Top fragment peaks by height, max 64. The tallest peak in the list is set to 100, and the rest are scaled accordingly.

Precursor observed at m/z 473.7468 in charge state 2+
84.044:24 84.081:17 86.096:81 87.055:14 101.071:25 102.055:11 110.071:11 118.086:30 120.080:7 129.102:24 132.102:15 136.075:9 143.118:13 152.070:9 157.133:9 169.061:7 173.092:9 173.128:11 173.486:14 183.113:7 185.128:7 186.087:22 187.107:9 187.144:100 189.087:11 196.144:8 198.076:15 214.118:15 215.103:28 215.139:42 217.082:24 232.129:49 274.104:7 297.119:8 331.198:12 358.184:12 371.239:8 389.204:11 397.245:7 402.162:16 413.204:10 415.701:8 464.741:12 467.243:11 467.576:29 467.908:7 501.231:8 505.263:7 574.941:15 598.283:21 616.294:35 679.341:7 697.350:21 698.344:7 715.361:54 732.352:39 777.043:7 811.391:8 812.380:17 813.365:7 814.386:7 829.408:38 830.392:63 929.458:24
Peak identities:
* 118.09 = y1
* 232.13 = y2
* 331.20 = y3
* 732.35 = y7
* 215.14 = b2
* 616.29 = b6
* 715.36 = b7
* 829.41 = b8
* 214.12 = y2-H2O
* 215.10 = y2-NH3
* 413.20 = b4-H2O
* 598.28 = b6-H2O
* 697.35 = b7-H2O
* 811.39 = b8-H2O
* 812.38 = b8-NH3
* 187.14 = a2
* 464.74 = p-H2O^2+
* 186.09 = internal GQ
* 189.09 = internal SE-CO
* 217.08 = internal SE
* 274.10 = internal SEG
* 402.16 = internal SEGQ
* 84.04 = imm. E-H2O
* 86.10 = imm. L/I
* 87.06 = imm. N
* 101.07 = imm. Q
* 102.06 = imm. E
Match: TLSEGQVNV (99%)
Calculated monoisotopic mass: 945.4767 Da
Matched intensity: 63%
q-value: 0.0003
Neutral mass: 945.479 Da
Residues the ladder does not order: T1-L2, S3-Q6

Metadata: The analysed material came from Homo sapiens. Sample details: run type: fraction series; strain: SK-N-MC expressing HLA-A*02:01; material: cells; health: Ewing sarcoma; treatment: untreated; extract: HLA class I peptides (bb7.2 immunoprecipitation); fraction: 3. Was there a digestion step? No, the peptides were measured without protease treatment. Spectra were acquired on Orbitrap Fusion.